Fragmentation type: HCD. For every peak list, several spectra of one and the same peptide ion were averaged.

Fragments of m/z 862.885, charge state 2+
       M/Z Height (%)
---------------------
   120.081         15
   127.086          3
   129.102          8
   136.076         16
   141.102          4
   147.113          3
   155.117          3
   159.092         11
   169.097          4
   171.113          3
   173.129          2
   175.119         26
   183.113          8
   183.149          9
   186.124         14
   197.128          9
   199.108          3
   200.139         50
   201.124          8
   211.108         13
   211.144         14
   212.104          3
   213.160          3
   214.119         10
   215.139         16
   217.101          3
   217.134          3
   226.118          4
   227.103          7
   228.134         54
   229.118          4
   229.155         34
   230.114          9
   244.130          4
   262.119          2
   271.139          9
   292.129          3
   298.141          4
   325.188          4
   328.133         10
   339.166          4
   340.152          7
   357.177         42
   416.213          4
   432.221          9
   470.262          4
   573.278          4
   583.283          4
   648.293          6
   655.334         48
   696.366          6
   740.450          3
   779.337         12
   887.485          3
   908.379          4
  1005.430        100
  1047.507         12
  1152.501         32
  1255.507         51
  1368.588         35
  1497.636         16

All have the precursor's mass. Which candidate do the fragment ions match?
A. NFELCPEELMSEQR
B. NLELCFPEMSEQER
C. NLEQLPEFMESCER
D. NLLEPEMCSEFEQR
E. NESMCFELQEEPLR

B. Matched b and y ions by option: 3 for A, 13 for B, 5 for C, 7 for D and 1 for E.

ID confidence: 0.99
Explained peaks:
175.119	y1
432.221	y3
648.293	y5
779.337	y6
908.379	y7
1005.430	y8
1152.501	y9
1255.507	y10
1368.588	y11
1497.636	y12
228.134	b2
357.177	b3
470.262	b4
211.108	b2-NH3
339.166	b3-H2O
340.152	b3-NH3
200.139	a2
199.108	int. PE-CO
217.101	int. LC
227.103	int. PE
120.081	immonium F